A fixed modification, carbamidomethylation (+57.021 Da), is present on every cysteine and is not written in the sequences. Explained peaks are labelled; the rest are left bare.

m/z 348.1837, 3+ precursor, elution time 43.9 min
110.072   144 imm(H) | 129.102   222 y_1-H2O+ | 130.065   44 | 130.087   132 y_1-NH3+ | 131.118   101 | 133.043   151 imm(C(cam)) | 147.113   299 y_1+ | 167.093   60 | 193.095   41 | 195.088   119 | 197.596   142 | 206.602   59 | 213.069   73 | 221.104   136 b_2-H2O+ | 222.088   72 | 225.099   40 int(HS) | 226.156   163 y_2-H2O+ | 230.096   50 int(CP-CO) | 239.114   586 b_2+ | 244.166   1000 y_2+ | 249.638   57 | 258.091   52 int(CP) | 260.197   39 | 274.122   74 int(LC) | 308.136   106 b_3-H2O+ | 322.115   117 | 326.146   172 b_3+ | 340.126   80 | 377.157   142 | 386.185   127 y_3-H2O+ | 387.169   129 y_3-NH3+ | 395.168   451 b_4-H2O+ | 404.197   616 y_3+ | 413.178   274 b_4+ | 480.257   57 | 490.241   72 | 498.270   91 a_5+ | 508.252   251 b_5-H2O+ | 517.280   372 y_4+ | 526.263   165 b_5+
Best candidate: THSSLLCPK [confident]
Modified residues: only the fixed ones | Elemental formula: C44H75N13O14S | Monoisotopic mass: 1041.5277 Da | Precursor error: +1.5 ppm | Intensity explained: 82% | Bonds covered: 7 of 8 | Source protein: Alpha-2-macroglobulin-like protein 1 (A2ML1, A8K2U0) | Stretches of unproven order: T1-H2

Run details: Sample origin: Homo sapiens. Sample conditions: material: stimulated saliva; extract: LysC and trypsin digest; method: nano-LC C18 reversed phase, Q Exactive HF, top12 DDA HCD. Proteolysis was carried out with trypsin. Fragmentation = HCD.